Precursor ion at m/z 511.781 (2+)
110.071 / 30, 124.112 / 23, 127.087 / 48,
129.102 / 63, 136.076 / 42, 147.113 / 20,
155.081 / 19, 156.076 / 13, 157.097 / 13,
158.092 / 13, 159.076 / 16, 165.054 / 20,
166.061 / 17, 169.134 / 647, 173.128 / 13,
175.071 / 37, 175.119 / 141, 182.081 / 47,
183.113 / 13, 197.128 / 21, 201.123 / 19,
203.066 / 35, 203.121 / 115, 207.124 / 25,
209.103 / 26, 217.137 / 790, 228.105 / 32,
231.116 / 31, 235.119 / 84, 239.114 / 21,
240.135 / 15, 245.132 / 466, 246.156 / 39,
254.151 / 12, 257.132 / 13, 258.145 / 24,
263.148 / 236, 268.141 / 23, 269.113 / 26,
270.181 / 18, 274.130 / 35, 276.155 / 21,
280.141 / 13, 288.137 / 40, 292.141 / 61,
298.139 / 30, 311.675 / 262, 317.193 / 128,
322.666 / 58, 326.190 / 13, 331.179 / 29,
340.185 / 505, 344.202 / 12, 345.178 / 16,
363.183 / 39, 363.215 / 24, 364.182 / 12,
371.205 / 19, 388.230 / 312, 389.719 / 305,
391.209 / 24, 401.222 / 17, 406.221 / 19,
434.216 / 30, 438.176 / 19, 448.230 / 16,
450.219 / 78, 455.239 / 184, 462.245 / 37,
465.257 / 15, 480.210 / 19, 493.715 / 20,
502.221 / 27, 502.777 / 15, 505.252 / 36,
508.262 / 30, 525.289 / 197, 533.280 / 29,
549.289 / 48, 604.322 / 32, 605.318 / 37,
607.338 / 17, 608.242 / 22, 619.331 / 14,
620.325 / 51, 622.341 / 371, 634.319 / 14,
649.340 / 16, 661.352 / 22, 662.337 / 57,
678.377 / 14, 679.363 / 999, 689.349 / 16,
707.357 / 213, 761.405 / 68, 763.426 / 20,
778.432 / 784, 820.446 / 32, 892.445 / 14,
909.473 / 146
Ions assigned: 175.119 y1 +R | 246.156 y2 +A | 317.193 y3 +A | 388.230 y4 +A | 525.289 y5 +H | 263.148 y5^2 | 622.341 y6 +P | 311.675 y6^2 | 679.363 y7 +G | 340.185 y7^2 | 778.432 y8 +V | 389.719 y8^2 | 909.473 y9 +M | 455.239 y9^2 | 245.132 b2 +LM | 344.202 b3 +V | 401.222 b4 +G | 158.092 y1-17 | 371.205 y4-17 | 508.262 y5-17 | 605.318 y6-17 | 662.337 y7-17 | 761.405 y8-17 | 892.445 y9-17 | 326.190 b3-18 | 217.137 a2 | 502.777 precursor-18^2 | 127.087 int(GP-28) | 129.102 int(VG-28) | 155.081 int(GP) | 157.097 int(VG) | 203.121 int(MV-28) | 207.124 int(PH-28) | 209.103 int(HA) | 231.116 int(MV) | 235.119 int(PH) | 254.151 int(VGP) | 280.141 int(HAA) | 288.137 int(MVG) | 292.141 int(GPH) | 391.209 int(VGPH) | 448.230 int(PHAAA) | 110.071 Imm-H
Top hit: LMVGPHAAAR 99%
Mods: none
Formula: C44H75N15O11S
Calculated monoisotopic mass: 1021.5491 Da
Share of listed intensity explained: 75%
Cleavages seen: 9 of 9
Source protein: Cancer/testis antigen 47A (CT47A1, Q5JQC4)
Protein's organism: Homo sapiens
Measured neutral mass: 1021.547 Da
Order not fixed by the main ion series: none

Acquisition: Taxonomy: Homo sapiens. Enzyme: trypsin. The fragments were produced by HCD.